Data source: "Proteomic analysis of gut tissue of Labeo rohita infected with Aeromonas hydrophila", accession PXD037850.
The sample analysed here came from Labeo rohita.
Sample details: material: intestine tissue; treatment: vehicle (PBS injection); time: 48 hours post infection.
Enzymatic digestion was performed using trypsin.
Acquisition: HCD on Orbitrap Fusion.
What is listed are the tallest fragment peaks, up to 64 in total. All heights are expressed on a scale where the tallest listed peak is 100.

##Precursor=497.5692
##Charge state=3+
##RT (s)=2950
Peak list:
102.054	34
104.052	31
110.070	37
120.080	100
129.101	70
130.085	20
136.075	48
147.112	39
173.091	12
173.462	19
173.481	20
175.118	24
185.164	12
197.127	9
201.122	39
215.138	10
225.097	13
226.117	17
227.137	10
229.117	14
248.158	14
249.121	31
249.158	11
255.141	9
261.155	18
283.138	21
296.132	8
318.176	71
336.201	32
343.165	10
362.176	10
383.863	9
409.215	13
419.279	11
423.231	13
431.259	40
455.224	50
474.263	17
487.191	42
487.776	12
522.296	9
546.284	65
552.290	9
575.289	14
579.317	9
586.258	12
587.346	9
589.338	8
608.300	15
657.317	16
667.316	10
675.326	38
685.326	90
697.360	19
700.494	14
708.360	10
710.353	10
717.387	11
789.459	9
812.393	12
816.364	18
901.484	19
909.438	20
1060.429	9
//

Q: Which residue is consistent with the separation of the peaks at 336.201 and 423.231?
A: The distance between the peaks is 87.030, which fits the residue mass of serine (S), 87.032.

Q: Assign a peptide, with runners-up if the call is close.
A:
- VVHSFDMEDIGNK [high, 99%]

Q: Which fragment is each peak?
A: 102.054 [imm(E)], 104.052 [imm(M)], 110.070 [imm(H)], 120.080 [imm(F)], 129.101 [y1-H2O], 130.085 [y1-NH3], 147.112 [y1], 201.122 [int. DI-CO], 225.097 [int. HS], 229.117 [int. DI], 261.155 [y2], 318.176 [y3], 336.201 [b3], 343.165 [b6++], 423.231 [b4], 431.259 [y4], 487.191 [int. HSFD], 546.284 [y5], 552.290 [b5-H2O], 657.317 [y6-H2O], 667.316 [b6-H2O], 675.326 [y6], 685.326 [b6], 816.364 [b7], 1060.429 [b9]